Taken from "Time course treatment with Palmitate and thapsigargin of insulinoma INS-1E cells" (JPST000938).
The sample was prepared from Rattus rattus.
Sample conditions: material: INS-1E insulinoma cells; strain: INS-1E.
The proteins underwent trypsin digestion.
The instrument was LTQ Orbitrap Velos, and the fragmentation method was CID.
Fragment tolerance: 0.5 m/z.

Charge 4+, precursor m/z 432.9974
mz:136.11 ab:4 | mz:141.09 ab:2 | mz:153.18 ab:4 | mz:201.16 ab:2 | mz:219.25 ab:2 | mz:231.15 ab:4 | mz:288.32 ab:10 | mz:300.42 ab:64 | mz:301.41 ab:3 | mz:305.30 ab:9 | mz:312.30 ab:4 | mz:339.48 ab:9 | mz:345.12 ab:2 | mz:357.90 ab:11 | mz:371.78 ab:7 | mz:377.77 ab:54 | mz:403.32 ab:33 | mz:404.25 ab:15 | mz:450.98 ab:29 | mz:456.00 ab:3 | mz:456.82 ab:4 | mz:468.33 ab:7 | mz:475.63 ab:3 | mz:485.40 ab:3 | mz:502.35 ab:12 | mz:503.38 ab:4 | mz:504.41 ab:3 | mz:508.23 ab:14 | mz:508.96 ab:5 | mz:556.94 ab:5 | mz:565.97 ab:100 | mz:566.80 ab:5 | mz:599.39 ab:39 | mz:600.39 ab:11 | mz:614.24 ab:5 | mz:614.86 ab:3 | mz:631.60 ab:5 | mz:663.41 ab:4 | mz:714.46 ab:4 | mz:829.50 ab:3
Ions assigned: imm(Y) 136.11 | y2+ 288.32 | y5++ 300.42 | y6++ 357.90 | y3+ 403.32 | b2++ 450.98 | b1+ 468.33 | y4+ 502.35 | y4+ isotope 503.38 | b3++ 508.23 | b4-H2O++ 556.94 | b4++ 565.97 | y5+ 599.39 | y5+ isotope 600.39 | y8++ 631.60 | y6+ 714.46 | y7+ 829.50
Proposed peptide: (+304.21)-YK(+304.21)DDPVDLR, 99%
Modified residues: an iTRAQ 8-plex tag on the N-terminus and an iTRAQ 8-plex tag on K2
Elemental formula: C63[13C]14H125N19[15N]2O23
Explained intensity: 70%
Bond coverage: 7 of 8
Order not shown by the fragments: L8-R9